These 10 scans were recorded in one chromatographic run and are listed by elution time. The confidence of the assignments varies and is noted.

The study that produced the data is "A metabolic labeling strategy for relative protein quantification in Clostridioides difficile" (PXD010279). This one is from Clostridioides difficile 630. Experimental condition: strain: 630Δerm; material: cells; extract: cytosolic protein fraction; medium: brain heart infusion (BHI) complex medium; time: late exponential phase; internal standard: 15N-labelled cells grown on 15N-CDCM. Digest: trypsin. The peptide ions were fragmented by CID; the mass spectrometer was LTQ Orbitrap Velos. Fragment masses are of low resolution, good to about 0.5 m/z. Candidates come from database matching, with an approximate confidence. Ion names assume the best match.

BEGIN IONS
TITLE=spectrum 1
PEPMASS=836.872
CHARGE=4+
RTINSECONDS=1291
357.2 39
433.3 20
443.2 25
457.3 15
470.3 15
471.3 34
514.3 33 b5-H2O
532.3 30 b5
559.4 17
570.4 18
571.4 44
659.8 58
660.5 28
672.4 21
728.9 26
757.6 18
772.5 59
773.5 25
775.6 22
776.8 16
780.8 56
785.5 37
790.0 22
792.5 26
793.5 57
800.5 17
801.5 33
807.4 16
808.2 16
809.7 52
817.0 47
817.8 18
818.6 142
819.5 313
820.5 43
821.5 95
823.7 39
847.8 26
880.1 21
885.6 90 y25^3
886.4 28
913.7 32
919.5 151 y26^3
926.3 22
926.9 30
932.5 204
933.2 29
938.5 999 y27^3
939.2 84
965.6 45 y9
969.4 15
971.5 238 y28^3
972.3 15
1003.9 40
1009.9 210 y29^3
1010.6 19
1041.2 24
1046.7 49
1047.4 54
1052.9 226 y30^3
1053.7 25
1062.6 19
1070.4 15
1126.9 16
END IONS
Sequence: TSEDVGTNNSSNSNSTNNSDKKPSSEESIEGK via the M+1 peak
Match probability: 60%
Other candidates: TSEDVGTNNSSNSNSTN[+0.9840]NSDKKPSSEESIEGK [15%]; TSEDVGTNNSSNSNSTNN[+0.9840]SDKKPSSEESIEGK [5%]; anything else [20%]

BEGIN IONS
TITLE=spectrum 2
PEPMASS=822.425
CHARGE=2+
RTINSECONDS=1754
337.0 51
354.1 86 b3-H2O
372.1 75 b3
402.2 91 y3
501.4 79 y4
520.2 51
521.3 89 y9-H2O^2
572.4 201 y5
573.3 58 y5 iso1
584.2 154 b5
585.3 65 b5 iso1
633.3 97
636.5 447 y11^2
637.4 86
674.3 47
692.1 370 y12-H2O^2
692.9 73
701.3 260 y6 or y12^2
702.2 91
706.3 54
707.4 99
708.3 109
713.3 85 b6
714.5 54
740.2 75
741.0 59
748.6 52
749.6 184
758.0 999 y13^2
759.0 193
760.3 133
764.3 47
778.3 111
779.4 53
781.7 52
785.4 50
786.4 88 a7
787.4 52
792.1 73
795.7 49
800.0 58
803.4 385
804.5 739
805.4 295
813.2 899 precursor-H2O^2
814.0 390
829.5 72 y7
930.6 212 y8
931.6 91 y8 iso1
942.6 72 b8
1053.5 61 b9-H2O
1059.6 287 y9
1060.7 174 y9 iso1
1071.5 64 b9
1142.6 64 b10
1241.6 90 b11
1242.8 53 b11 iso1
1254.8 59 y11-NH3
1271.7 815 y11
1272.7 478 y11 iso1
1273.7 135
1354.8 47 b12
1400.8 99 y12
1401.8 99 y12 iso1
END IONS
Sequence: KNEPDETKEAVINR via the M+1 peak
Match probability: 99%
Other candidates: none found

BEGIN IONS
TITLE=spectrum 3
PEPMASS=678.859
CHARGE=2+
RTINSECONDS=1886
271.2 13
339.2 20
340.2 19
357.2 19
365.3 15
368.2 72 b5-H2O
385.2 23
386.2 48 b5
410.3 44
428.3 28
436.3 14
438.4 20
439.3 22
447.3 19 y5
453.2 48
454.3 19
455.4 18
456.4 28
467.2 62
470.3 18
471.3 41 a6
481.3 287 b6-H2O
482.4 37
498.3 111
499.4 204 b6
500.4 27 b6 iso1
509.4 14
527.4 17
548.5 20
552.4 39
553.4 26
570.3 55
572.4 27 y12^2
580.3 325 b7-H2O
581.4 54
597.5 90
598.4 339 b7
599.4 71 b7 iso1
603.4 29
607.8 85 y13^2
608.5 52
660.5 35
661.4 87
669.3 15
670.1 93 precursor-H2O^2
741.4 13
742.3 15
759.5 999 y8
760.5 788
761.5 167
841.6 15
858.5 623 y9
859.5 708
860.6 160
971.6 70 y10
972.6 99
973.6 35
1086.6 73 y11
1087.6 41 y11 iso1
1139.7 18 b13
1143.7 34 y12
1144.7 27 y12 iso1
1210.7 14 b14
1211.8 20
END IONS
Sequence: AAAGN[+0.9840]IVPNTTGAAK
Match probability: 95%
Other candidates: none found

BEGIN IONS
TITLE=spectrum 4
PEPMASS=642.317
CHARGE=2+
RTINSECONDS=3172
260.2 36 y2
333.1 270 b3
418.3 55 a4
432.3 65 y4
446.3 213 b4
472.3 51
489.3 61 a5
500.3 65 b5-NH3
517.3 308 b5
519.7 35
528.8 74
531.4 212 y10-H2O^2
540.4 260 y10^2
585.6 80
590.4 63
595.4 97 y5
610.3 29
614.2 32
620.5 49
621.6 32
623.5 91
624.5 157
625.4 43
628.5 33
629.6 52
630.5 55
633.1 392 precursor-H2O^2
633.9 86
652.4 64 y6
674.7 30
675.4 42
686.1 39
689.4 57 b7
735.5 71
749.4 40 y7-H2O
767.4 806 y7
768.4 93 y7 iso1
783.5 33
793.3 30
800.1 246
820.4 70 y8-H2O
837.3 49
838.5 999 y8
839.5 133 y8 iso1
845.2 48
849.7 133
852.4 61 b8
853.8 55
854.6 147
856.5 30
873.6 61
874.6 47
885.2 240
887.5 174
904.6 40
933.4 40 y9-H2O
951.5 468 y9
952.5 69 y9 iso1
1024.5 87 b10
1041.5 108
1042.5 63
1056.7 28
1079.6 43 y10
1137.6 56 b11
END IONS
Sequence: GFQIAN[+0.9840]GYGDLK
Match probability: 99%
Other candidates: none found

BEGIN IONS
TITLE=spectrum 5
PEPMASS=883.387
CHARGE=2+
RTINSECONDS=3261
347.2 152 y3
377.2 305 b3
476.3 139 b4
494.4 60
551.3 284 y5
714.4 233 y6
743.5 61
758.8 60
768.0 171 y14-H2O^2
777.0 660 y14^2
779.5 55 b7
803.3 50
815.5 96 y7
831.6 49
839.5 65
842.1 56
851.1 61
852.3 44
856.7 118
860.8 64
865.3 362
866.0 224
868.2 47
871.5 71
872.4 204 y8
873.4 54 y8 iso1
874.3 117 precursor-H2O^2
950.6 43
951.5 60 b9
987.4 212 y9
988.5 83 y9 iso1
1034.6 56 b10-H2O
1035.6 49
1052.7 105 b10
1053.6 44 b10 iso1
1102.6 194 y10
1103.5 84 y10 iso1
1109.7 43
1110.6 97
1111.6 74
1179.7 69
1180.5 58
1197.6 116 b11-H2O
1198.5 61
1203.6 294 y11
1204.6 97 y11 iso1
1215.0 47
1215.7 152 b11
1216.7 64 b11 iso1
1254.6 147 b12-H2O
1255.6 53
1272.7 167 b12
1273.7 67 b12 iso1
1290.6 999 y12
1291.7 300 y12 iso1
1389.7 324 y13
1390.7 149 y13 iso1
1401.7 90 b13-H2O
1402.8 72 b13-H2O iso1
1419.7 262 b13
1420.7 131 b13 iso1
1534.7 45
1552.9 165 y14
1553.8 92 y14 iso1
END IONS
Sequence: NVYVSTDDGTYGFN[+0.9840]GR
Match probability: 98%
Other candidates: none found

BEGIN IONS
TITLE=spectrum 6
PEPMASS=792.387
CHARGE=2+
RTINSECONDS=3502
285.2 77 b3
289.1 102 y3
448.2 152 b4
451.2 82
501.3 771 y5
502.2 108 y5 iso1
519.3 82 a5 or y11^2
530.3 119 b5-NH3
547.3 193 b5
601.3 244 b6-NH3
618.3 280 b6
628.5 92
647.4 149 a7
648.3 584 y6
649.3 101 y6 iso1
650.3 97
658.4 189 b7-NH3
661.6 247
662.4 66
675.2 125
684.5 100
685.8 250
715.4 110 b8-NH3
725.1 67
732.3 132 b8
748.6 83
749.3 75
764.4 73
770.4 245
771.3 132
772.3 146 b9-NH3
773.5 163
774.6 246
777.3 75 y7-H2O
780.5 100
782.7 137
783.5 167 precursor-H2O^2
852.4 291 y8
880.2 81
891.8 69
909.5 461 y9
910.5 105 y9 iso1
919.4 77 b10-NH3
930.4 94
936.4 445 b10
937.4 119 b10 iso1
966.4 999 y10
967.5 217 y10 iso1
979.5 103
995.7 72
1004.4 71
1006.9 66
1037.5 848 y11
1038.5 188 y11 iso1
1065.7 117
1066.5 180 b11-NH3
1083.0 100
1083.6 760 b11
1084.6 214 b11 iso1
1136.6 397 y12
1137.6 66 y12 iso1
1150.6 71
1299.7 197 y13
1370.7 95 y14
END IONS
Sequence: NVAYVAGGGFFPN[+0.9840]GGR
Match probability: 95%
Other candidates: none found

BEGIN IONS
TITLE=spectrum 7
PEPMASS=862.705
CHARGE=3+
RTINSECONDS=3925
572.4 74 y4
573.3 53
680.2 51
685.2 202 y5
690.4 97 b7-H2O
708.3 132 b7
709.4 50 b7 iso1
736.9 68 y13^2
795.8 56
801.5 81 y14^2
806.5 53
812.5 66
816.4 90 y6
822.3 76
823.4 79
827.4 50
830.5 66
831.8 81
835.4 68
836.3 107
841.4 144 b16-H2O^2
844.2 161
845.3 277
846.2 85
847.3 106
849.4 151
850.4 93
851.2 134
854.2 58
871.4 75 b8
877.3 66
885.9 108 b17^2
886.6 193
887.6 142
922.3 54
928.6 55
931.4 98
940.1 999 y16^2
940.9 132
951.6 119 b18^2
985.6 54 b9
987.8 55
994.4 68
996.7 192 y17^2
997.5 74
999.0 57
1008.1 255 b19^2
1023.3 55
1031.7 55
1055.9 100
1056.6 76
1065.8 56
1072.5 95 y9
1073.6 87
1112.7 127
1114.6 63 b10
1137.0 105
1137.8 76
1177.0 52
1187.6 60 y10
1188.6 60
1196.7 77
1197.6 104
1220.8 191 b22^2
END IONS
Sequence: SEGSYAIYNEN[+0.9840]GLDGQAMLDYM[+15.9949]K
Match probability: 85%
Other candidates: anything else [15%]

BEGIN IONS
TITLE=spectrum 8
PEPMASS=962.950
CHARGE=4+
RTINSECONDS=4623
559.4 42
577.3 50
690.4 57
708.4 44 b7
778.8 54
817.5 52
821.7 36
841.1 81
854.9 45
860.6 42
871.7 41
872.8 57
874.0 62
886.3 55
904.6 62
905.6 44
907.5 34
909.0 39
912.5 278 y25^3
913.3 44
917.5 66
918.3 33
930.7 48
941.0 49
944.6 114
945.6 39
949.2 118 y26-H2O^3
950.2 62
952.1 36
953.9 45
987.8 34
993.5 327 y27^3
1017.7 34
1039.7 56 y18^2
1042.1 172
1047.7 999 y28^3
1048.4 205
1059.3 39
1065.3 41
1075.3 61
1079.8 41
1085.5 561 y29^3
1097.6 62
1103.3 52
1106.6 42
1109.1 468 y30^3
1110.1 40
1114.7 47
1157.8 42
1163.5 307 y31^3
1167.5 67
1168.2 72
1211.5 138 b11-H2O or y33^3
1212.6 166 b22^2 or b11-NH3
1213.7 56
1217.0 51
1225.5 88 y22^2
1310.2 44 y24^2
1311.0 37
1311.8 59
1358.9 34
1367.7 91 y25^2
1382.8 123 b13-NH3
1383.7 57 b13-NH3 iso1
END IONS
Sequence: SEGSYAIYNEN[+0.9840]GLDGQAMLDYMKEHGNLLNFPGAK via the M+1 peak
Match probability: 45%
Other candidates: SEGSYAIYNENGLDGQAMLDYMKEHGNLLNFPGAK via the M+2 peak [30%]; SEGSYAIYNENGLDGQ[+0.9840]AMLDYMKEHGNLLNFPGAK via the M+1 peak [5%]; anything else [20%]
The 1 Da shift has two readings: isotope or deamidation.

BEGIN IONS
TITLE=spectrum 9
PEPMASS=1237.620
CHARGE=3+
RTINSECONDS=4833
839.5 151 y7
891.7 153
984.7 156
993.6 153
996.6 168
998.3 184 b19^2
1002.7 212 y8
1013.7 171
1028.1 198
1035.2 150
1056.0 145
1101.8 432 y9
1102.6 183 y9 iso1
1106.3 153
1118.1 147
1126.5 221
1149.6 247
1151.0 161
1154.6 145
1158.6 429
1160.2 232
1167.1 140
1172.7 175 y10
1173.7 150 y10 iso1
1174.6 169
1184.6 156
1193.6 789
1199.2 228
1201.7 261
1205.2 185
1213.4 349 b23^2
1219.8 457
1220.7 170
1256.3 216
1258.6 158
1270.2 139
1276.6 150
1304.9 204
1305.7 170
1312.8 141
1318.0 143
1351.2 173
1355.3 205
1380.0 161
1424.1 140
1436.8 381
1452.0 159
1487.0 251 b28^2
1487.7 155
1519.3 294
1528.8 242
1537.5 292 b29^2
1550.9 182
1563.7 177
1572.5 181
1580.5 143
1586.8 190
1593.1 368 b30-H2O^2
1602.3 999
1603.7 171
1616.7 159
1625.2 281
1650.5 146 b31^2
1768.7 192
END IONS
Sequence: VEGLIDTLAHYGADEVIVVDDEALAVYTTEPYTK via the M+1 peak
Match probability: 70%
Other candidates: anything else [30%]

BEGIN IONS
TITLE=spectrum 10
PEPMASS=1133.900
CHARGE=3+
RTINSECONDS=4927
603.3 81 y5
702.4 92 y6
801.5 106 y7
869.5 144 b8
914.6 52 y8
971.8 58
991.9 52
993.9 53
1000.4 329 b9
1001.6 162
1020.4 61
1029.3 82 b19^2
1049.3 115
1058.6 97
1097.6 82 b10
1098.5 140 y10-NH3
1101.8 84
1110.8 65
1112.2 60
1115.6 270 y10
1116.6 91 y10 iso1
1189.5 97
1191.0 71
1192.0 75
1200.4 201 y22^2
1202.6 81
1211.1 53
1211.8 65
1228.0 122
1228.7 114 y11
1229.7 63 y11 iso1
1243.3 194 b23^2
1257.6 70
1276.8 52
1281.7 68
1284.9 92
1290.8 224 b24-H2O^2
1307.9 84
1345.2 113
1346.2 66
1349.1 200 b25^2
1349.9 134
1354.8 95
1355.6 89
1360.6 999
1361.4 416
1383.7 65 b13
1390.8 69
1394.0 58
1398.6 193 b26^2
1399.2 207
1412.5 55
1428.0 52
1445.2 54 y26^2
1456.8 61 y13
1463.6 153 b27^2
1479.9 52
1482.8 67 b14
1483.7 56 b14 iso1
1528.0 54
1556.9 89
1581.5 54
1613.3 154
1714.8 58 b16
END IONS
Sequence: LPEGIEMVMPGDNVTMEVDLINSIVVEEGLR via the M+1 peak
Match probability: 85%
Other candidates: anything else [15%]